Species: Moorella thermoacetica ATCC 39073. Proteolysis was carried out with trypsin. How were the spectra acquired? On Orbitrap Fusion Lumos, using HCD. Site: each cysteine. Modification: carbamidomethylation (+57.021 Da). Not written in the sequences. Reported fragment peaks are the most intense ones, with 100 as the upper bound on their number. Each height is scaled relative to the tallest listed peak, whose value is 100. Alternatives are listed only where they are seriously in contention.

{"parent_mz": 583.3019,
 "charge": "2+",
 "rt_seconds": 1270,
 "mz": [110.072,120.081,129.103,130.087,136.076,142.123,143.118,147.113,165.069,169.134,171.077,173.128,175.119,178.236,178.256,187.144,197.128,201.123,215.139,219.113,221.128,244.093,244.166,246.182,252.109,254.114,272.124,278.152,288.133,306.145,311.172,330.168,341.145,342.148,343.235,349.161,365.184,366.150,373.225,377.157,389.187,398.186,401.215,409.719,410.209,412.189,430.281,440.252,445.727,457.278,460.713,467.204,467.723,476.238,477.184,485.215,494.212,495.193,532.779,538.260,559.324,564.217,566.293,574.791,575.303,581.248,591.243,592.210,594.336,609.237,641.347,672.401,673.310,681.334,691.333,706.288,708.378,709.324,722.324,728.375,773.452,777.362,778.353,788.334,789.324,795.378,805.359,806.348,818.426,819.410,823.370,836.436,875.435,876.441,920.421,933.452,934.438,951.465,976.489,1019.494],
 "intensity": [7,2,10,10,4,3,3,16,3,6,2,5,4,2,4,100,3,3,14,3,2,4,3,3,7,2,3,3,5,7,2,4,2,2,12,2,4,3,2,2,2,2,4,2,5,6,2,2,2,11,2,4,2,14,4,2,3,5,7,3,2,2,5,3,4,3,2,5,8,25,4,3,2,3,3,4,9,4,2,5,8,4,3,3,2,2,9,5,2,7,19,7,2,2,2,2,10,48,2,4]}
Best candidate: TIDQNHNPVK
Match confidence: very high, 99%
Modifications: none
Chemical formula: C49H80N16O17
Monoisotopic mass: 1164.5887 Da
Cleavages seen: 9 of 9
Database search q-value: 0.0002
Precursor neutral mass: 1164.589 Da
Termini: one end was not made by the enzyme
What each peak is: y1 147.113, y2 246.182, y3 343.235, y4 457.278, y5 594.336, y6 708.378, y7 836.436, y8 951.465, y8++ 476.238, y9++ 532.779, b2 215.139, b3 330.168, b6 709.324, b7 823.370, b7++ 412.189, b8 920.421, b8++ 460.713, b9 1019.494, y1-H2O 129.103, y1-NH3 130.087, y4-NH3 440.252, y7-NH3 819.410, y7-NH3++ 410.209, y8-H2O 933.452, y8-NH3 934.438, y8-NH3++ 467.723, b2-H2O 197.128, b7-H2O 805.359, b7-NH3 806.348, a2 187.144, a6 681.334, a7 795.378, parent-NH3++ 574.791, internal DQ 244.093, internal NH 252.109, internal NPV 311.172, internal HNP 349.161, internal NHN 366.150, internal QNHN 494.212, internal DQNH 495.193, imm. H 110.072